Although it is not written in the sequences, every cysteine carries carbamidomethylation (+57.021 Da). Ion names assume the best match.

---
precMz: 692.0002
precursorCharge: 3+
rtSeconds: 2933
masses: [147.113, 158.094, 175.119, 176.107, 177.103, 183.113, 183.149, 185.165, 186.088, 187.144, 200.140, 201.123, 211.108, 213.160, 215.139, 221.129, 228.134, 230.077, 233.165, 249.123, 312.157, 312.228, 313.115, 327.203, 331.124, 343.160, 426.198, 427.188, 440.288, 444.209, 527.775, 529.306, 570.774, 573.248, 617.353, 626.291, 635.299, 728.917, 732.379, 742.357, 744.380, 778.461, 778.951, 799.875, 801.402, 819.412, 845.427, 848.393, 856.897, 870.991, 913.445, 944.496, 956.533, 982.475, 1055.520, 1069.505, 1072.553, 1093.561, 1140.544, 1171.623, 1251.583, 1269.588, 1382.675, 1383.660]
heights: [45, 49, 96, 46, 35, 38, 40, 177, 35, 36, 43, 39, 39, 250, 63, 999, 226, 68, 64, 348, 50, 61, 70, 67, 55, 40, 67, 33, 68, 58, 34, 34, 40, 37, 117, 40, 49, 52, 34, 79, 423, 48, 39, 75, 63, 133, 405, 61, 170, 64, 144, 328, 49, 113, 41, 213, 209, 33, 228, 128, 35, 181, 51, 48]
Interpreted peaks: 147.113 y1, 187.144 TL-CO internal, 200.140 y2-H2O, 201.123 y2-NH3, 215.139 TL internal, 221.129 a2, 228.134 IN internal, 230.077 ND internal, 249.123 b2, 313.115 NDT-H2O internal, 331.124 NDT internal, 343.160 IND internal, 444.209 INDT internal, 570.774 y10++, 617.353 y5, 626.291 y11-H2O++, 635.299 y11++, 732.379 y6, 742.357 y13++, 799.875 y14++, 801.402 y7-H2O, 819.412 y7, 848.393 y15-NH3++, 856.897 y15++, 913.445 y16++, 982.475 y8, 1069.505 y9, 1140.544 y10, 1251.583 y11-H2O, 1269.588 y11, 1382.675 y12
Proposed peptide: TFINDTLEASYSDGRWAK - 0.99
Modifications: none
Mass error: -0.8 ppm
Share of listed intensity explained: 55%
Species: Frankia alni
Precursor neutral mass: 2072.979 Da
Order not shown by the fragments: T1-F2, G14-A17
Probable co-eluting peptide: LVVQVTPAGWSAR, charge 2, m/z 692.39; its peaks: 175.119 y1, 213.160 b2, 312.228 b3, 440.288 b4, 744.380 y7, 845.427 y8, 944.496 y9, 1072.553 y10, 1171.623 y11

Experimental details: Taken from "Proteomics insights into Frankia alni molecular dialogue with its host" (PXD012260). The analysed material came from Frankia alni ACN14a. The sample: strain: ACN14a. The sample was digested using trypsin. Acquisition instrument: Q Exactive.